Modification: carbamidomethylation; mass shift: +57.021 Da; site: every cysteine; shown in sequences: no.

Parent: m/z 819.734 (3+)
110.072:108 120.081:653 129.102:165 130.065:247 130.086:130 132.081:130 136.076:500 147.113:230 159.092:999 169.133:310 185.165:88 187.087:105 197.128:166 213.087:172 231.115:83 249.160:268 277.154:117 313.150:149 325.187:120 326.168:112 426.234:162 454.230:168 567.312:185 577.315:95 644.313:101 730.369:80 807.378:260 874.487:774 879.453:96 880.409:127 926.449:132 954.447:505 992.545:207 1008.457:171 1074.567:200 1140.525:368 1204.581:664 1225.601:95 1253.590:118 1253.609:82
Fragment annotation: 147.113 = y1; 197.128 = y3^2; 880.409 = y7; 1008.457 = y8; 1204.581 = y10; 644.313 = b6; 807.378 = b7; 954.447 = b8; 1140.525 = b9; 1253.609 = b10; 129.102 = y1-18; 130.086 = y1-17; 926.449 = a8; 213.087 = int(PD); 325.187 = int(PVQ); 120.081 = Imm-F; 136.076 = Imm-Y; 159.092 = Imm-W
Match: RPDAGFYFWLPVQDDEQFVK
Assignment confidence: probable
Close rivals: none
PTMs: none
Intensity explained: 59%
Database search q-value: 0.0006
Measured neutral mass: 2456.180 Da
Order not fixed by the main ion series: R1-F6, P11-V12, D14-Q17, F18-V19

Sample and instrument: The protease here was trypsin. Instrument | Q Exactive. Fragment m/z values are singly charged equivalents where a charge could be assigned, and as recorded otherwise.